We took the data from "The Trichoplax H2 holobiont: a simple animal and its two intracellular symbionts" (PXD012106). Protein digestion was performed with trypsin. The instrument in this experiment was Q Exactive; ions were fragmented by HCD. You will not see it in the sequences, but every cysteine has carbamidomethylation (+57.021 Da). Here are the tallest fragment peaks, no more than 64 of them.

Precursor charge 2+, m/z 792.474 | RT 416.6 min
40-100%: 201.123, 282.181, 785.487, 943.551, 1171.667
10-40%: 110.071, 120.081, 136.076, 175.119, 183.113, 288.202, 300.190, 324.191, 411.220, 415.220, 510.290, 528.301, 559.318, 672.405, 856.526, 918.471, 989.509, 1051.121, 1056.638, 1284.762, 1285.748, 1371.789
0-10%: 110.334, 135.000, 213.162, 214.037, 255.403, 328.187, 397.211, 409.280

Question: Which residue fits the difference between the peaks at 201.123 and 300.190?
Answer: Gap: 99.067 | Match: valine (V) | Residue mass: 99.068

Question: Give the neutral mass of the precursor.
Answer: From (m/z − 1.00728) × 2 we get 1582.933 Da.

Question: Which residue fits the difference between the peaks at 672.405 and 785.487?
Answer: The match is leucine or isoleucine (L/I): gap 113.082, residue mass 113.084.

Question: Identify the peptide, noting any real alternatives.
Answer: ISVIDISAILAEAIR
Reliability: very high

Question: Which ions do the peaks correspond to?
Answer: 175.119 y1, 183.113 b2-H2O, 201.123 b2, 282.181 b3-H2O, 288.202 y2, 300.190 b3, 328.187 int. VID, 415.220 int. SVID, 510.290 b5-H2O, 528.301 b5, 559.318 y5, 672.405 y6, 785.487 y7, 856.526 y8, 943.551 y9, 1056.638 y10, 1171.667 y11, 1284.762 y12

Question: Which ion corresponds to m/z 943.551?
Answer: You are looking at y9 at m/z 943.551, which corresponds to the last 9 residues (SAILAEAIR), charge 1+.

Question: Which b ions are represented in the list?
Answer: b2, b3 and b5.